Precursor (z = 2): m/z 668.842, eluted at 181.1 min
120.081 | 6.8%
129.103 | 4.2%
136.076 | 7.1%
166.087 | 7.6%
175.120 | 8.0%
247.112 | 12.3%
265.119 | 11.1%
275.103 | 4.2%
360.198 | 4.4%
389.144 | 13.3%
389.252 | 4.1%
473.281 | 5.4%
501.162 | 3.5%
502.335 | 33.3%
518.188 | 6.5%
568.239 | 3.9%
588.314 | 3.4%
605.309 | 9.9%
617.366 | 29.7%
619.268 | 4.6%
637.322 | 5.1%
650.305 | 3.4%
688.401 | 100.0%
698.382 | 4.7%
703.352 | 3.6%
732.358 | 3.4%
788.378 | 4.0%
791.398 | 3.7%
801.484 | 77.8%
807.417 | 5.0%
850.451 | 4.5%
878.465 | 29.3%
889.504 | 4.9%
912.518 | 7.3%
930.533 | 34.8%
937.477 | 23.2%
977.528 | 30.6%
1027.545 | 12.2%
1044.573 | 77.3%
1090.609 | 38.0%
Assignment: EYNELADLLTR 99%
Mods: none
Formula: C58H93N15O21
Calculated monoisotopic mass: 1335.6670 Da
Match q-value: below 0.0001
From protein: Vacuolar sorting protein 9 (Vps9) domain-containing protein (BN1205_025370, B6KJB2)
Protein positions: 1296-1306
Species: Toxoplasma gondii
Neutral mass: 1335.669 Da
Annotation: 136.076 is imm Y, 175.120 is y1, 265.119 is a2, 275.103 is b2-H2O, 389.144 is b3-H2O, 389.252 is y3, 502.335 is y4, 518.188 is b4-H2O, 617.366 is y5, 688.401 is y6, 801.484 is y7, 912.518 is y8-H2O, 930.533 is y8, 1027.545 is y9-NH3, 1044.573 is y9

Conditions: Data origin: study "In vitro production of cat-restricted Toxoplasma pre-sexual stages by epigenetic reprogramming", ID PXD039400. Species in the dataset: Homo sapiens and Toxoplasma gondii RH. Sample details: strain: RH AP2XII-1 mAID / AP2XI-2 mAID; material: infected human foreskin fibroblast cells; genotype: AP2XII-1 and AP2XI-2 conditional double knockdown (auxin-inducible degron); treatment: indole-3-acetic acid (AP2 depletion); time: 48 h; medium: DMEM with 10% fetal bovine serum. Digest: trypsin. MS used: Q Exactive HF.